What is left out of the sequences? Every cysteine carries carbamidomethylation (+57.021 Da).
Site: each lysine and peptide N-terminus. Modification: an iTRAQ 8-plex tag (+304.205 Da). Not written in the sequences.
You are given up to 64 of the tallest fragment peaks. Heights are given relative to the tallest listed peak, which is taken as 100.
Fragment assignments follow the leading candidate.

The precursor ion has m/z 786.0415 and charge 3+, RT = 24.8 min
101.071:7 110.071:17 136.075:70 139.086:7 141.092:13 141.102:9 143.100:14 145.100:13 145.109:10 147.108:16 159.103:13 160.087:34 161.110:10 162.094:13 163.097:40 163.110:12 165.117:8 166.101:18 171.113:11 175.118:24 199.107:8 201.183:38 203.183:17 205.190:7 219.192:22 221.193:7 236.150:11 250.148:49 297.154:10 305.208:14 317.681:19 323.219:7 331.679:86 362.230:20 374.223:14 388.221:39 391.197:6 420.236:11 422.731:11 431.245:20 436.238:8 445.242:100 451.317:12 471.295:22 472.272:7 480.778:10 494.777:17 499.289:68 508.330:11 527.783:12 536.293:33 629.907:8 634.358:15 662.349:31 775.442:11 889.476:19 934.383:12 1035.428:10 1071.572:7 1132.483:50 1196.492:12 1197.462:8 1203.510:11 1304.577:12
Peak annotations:
175.12 → y1
1196.49 → y9
362.23 → b1
499.29 → b2
250.15 → b2^2
662.35 → b3
331.68 → b3^2
775.44 → b4
388.22 → b4^2
889.48 → b5
445.24 → b5^2
494.78 → b6^2
934.38 → y7-64
1035.43 → y8-64
1132.48 → y9-64
1203.51 → y10-64
436.24 → b5-18^2
1071.57 → b7-18
536.29 → b7-18^2
471.30 → a2
634.36 → a3
171.11 → int PT-28
199.11 → int PT
391.20 → int YLN
101.07 → imm. Q
110.07 → imm. H
136.08 → imm. Y
305.21 → intact tag
Sequences that fit:
1. GHYLNVTAPTCEQM[Oxidation]MQR (low, 60%)
2. GHYLNVTAPTCEQMM[Oxidation]QR (low, 40%)
Protein: Ribulose bisphosphate carboxylase large chain (cbbL, B0JVL8)
Location: 233-249
Protein's organism: Microcystis aeruginosa

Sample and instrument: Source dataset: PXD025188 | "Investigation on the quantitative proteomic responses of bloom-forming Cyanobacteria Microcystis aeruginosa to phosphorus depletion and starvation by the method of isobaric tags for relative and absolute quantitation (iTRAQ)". The analysed material came from Microcystis aeruginosa. The study asks how phosphorus limitation changes the proteome of the bloom-forming cyanobacterium Microcystis aeruginosa FACHB-905 and its microcystin production. Cultures were grown for 7 days at 5.4, 0.054 or 0 mg/L phosphorus, and biological replicates were combined in one 8-plex iTRAQ experiment. The runs are the 15 SCX fractions of that single labelled mixture. The protease here was trypsin. MS/MS on Q Exactive HF, fragmentation by HCD.